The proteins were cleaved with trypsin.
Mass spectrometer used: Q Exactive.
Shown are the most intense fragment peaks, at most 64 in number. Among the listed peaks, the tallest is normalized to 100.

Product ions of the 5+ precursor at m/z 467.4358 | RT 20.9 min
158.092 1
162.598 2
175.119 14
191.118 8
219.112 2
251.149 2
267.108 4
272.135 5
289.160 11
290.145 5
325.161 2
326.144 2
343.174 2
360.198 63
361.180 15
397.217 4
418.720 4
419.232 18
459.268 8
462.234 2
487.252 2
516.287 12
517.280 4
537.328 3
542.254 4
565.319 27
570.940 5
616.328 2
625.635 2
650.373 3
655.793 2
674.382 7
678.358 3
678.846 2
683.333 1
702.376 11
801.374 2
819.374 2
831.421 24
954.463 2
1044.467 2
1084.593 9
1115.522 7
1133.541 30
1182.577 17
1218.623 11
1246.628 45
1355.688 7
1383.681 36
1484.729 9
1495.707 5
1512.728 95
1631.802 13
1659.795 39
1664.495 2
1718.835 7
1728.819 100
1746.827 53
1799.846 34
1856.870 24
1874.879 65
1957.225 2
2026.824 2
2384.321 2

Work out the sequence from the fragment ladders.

The neutral mass calculated from the precursor m/z 467.4358 and charge 5+ is 2332.143 Da.

y-ion ladder, read starting at the C-terminus, from H2O plus a proton (19.018):
y1 175.119: +156.101 = R
y2 289.160: +114.041 = N
y3 360.198: +71.038 = A
y4 459.268: +99.070 = V
y5 516.287: +57.019 = G
Mass difference, last y ion to MH+: 1816.86 = unidentified residues

Series: b; read from: N-terminus; start: a proton (1.007):
b 565.319: +564.312 = unidentified residues
b 702.376: +137.057 = H
b 831.421: +129.045 = E
b 1133.541: +302.120 = unidentified residues
b 1246.628: +113.087 = L/I
b 1383.681: +137.053 = H
b 1512.728: +129.047 = E
b 1659.795: +147.067 = F
b 1746.827: +87.032 = S
b 1874.879: +128.052 = perhaps Q, or A + G (order unknown)

Between the cleavages of b 1746.827 and y 516.287, by the precursor mass: 71.04 = A

Sequence with mass gaps: [564.312 Da]HE[302.120 Da]LHEFSAGVANR. Each L may be isoleucine.

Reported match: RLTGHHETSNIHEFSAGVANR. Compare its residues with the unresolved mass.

- RLTGH: calculated 564.313, observed 564.312
- TSN: calculated 302.123, observed 302.120
Its calculated mass is 2332.142 Da, and the precursor gives 2332.143.

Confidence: 99%
Identified fragments: 158.092 -> y1-NH3+, 175.119 -> y1+, 251.149 -> int. IH, 267.108 -> int. HE, 272.135 -> y2-NH3+, 289.160 -> y2+, 343.174 -> y3-NH3+, 360.198 -> y3+, 459.268 -> y4+, 516.287 -> y5+, 537.328 -> a5+, 565.319 -> b5+, 625.635 -> b17+++, 674.382 -> a6+, 683.333 -> b12-H2O++, 702.376 -> b6+, 831.421 -> b7+, 1115.522 -> b10-H2O+, 1133.541 -> b10+, 1218.623 -> a11+, 1246.628 -> b11+, 1355.688 -> a12+, 1383.681 -> b12+, 1484.729 -> y14-H2O+, 1495.707 -> b13-NH3+, 1512.728 -> b13+, 1631.802 -> a14+, 1659.795 -> b14+, 1718.835 -> a15+, 1728.819 -> b15-H2O+, 1746.827 -> b15+, 1799.846 -> b16-H2O+, 1856.870 -> b17-H2O+, 1874.879 -> b17+